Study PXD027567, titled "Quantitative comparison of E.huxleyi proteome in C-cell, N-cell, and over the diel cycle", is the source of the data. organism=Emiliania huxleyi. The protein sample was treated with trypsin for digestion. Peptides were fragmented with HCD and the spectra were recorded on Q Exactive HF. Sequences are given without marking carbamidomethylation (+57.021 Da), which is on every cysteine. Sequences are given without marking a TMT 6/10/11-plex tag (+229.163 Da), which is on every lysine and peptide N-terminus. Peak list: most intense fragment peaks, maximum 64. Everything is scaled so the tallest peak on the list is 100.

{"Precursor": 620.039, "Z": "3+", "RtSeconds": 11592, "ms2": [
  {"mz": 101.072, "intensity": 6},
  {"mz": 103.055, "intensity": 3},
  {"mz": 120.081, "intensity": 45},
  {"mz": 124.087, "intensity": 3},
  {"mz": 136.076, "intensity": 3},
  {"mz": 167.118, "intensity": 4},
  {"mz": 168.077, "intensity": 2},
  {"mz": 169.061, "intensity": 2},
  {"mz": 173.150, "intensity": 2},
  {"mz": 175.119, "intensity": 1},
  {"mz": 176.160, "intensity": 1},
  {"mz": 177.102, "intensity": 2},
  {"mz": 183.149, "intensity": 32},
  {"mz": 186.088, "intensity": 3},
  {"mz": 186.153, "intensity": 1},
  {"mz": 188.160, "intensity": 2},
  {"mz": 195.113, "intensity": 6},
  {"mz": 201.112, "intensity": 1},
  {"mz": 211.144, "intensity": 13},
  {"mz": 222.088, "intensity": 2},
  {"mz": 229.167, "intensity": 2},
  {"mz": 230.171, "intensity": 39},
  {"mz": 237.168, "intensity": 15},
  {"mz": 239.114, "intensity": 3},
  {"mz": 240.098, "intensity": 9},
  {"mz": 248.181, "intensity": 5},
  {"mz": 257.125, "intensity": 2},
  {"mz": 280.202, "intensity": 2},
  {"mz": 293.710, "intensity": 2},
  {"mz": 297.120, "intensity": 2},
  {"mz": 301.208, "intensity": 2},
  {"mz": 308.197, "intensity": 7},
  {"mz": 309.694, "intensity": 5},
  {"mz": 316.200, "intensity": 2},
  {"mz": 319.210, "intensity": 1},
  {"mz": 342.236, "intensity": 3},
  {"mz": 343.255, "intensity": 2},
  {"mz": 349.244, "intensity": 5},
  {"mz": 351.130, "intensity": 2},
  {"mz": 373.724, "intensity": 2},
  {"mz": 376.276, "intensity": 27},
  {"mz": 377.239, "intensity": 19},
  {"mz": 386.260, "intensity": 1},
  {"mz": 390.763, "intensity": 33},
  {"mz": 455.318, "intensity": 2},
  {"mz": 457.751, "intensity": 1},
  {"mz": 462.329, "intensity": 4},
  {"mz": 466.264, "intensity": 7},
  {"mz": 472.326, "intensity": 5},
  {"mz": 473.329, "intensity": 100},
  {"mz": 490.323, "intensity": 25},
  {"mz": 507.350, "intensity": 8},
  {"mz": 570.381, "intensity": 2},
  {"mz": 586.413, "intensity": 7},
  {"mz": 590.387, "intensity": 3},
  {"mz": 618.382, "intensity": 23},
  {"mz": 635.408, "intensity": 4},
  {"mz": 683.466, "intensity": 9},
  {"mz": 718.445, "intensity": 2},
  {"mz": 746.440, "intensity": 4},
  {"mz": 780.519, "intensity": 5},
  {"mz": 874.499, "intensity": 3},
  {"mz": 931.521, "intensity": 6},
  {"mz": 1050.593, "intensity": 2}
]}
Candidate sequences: {"FLQQQGFPPLPK": 0.99}
PTMs: only the fixed ones
Elemental formula: C84[13C]8H142N18[15N]2O20
Monoisotopic mass: 1857.0918 Da
Neutral mass: 1857.095 Da
Order not fixed by the main ion series: none
Peak labels: 101.072 [immonium Q]; 120.081 [immonium F]; 167.118 [PP-CO internal]; 183.149 [PL-CO internal]; 186.088 [QG internal]; 195.113 [PP internal]; 211.144 [PL internal]; 230.171 [cleaved tag]; 237.168 [y2++]; 257.125 [QQ internal]; 293.710 [y3++]; 308.197 [PPL internal]; 342.236 [y4++]; 349.244 [a1+]; 376.276 [y1+]; 377.239 [b1+]; 390.763 [y5++]; 455.318 [y2-H2O+]; 462.329 [a2+]; 473.329 [y2+]; 490.323 [b2+]; 586.413 [y3+]; 590.387 [a3+]; 618.382 [b3+]; 683.466 [y4+]; 718.445 [a4+]; 746.440 [b4+]; 780.519 [y5+]; 874.499 [b5+]; 931.521 [b6+]